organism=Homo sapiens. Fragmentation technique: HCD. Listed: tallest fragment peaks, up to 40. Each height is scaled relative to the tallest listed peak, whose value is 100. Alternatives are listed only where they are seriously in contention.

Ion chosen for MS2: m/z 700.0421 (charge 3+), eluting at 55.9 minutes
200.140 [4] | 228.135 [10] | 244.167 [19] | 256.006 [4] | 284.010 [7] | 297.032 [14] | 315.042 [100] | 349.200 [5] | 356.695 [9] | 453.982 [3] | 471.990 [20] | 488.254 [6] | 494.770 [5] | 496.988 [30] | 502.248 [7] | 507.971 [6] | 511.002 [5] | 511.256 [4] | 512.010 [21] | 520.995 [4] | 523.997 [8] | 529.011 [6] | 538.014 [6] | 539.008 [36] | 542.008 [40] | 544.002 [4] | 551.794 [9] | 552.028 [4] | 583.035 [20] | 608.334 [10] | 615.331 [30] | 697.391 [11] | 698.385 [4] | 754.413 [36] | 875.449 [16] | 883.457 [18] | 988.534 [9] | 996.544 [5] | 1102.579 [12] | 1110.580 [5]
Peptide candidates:
* RVMDIPYLNLEGPDLQPK - 99%
Calculated mass: 2097.0929 Da
Intensity explained: 37%
Protein match: Poly(A)-specific ribonuclease PARN (PARN, O95453)
Taxon: Homo sapiens
Neutral mass: 2097.104 Da
Stretches of unproven order: R1-D4, P13-Q16, P17-K18
What each peak is: [(244.167, "y2"), (697.391, "y6"), (349.200, "y6++"), (754.413, "y7"), (883.457, "y8"), (996.544, "y9"), (1110.580, "y10"), (502.248, "b4"), (615.331, "b5"), (356.695, "b6++"), (875.449, "b7"), (988.534, "b8"), (494.770, "b8++"), (1102.579, "b9"), (551.794, "b9++"), (608.334, "b10++"), (488.254, "int(PYLN)")]